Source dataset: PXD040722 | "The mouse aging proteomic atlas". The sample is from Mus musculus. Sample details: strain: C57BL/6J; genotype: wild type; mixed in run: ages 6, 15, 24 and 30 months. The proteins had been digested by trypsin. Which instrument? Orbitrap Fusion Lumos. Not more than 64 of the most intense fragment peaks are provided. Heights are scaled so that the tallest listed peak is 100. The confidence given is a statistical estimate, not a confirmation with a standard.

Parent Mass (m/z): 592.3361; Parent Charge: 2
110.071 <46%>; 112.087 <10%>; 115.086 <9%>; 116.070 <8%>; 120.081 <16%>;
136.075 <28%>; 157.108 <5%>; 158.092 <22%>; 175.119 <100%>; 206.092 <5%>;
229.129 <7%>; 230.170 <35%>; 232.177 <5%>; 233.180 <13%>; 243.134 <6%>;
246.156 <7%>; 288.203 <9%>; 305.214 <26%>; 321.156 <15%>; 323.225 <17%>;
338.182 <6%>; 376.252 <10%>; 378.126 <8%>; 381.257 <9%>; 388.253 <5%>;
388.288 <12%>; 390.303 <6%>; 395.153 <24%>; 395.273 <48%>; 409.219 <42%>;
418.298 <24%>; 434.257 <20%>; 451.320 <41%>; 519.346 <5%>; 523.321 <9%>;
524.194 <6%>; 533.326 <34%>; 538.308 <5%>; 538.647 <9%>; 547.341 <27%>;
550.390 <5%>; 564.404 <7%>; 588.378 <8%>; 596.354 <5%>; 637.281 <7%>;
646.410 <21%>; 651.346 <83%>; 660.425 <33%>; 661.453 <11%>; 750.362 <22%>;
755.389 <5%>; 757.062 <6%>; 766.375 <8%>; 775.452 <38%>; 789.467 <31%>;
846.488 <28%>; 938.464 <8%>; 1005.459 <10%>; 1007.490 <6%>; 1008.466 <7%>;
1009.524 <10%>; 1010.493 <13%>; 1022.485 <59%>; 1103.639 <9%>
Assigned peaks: 175.119: y_1, 338.182: y_2, 409.219: y_3, 651.346: y_5, 766.375: y_6, 418.298: b_1, 533.326: b_2, 646.410: b_3, 775.452: b_4, 846.488: b_5, 157.108: y_1-H2O, 158.092: y_1-NH3, 321.156: y_2-NH3, 390.303: a_1, 112.087: immonium R-NH3, 136.075: immonium Y, 305.214: intact tag
Rank 1: [TMTpro]-LDLEAYR
Assignment confidence: almost certain
Other candidates: -
Mods: a TMTpro tag on the N-terminus; Precursor mass error: +0.6 ppm; Intensity explained: 42%; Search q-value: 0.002; Protein match: Telomeric repeat-binding factor 2-interacting protein 1 (Terf2ip, Q91VL8); Order taken from the database: none